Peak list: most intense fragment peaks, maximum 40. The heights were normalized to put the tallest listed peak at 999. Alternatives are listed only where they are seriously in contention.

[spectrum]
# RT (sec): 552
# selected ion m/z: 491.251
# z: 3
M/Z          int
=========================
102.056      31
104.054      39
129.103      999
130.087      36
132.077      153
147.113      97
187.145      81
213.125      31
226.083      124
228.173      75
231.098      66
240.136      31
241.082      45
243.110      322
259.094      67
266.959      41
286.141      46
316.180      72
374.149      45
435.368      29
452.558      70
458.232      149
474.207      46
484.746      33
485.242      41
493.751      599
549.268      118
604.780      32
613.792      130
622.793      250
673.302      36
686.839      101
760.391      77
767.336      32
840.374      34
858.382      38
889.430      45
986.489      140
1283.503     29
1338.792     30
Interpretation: VKEEPEEARAGEK
Estimated confidence: 99%
Modifications: none | Elemental formula: C61H102N18O24 | Calculated mass: 1470.7314 Da | Explained intensity: 71% | Backbone bonds with an ion: 7 of 12 | Protein: Uncharacterized protein (AXG93_4486s1110, A0A176W938) | Residues: 420-432 | Organism: Marchantia polymorpha | Measured neutral mass: 1470.731 Da | Order not shown by the fragments: A8-E12
Labelled peaks: {"imm(E)": 102.056, "y1-18": 129.103, "y1-17": 130.087, "y1": 147.113, "b2": 228.173, "internal EE-28": 231.098, "internal EE-18": 241.082, "internal EE": 259.094, "y6^2": 316.180, "y12^3": 458.232, "y9-18^2": 484.746, "p-18^3": 485.242, "y9^2": 493.751, "y10-18^2": 549.268, "y11-18^2": 613.792, "y11^2": 622.793, "y12^2": 686.839, "y7": 760.391, "y8": 889.430, "y9": 986.489}

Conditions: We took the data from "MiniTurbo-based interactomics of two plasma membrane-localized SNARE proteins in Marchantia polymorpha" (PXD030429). The sample was prepared from Marchantia polymorpha. Digestion: trypsin. The fragmentation method was HCD, and the measurements were made on Q Exactive.